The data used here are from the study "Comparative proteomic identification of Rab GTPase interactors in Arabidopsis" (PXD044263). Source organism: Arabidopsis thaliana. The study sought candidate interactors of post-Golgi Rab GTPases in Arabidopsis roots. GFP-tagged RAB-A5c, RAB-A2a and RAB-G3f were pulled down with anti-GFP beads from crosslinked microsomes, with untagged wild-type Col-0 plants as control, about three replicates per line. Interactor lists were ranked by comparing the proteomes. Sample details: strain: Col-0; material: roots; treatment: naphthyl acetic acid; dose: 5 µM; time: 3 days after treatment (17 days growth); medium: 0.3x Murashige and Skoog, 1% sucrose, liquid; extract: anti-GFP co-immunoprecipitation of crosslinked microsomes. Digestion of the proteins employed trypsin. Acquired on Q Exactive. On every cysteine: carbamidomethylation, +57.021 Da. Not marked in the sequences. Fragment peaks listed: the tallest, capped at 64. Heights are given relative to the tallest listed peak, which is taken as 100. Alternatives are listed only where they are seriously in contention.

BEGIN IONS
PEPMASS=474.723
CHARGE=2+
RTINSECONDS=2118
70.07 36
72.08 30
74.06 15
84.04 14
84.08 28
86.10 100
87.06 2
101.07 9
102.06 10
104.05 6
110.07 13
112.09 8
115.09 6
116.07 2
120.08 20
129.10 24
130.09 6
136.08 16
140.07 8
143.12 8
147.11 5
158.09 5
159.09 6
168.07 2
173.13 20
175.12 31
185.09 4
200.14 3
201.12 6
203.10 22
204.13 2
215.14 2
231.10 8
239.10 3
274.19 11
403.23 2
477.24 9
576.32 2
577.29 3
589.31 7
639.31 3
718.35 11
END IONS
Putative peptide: TEEWEVR
Certainty: 0.99
Monoisotopic mass: 947.4349 Da
Bond coverage: 5 of 6
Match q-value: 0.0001
Measured neutral mass: 947.431 Da
Fragment annotation:
y1 175.12
y2 274.19
y3 403.23
y4 589.31
y5 718.35
b2 231.10
y1-NH3 158.09
a1 74.06
a2 203.10
imm(V) 72.08
imm(E-H2O) 84.04
imm(E) 102.06
imm(R-NH3) 112.09
imm(W) 159.09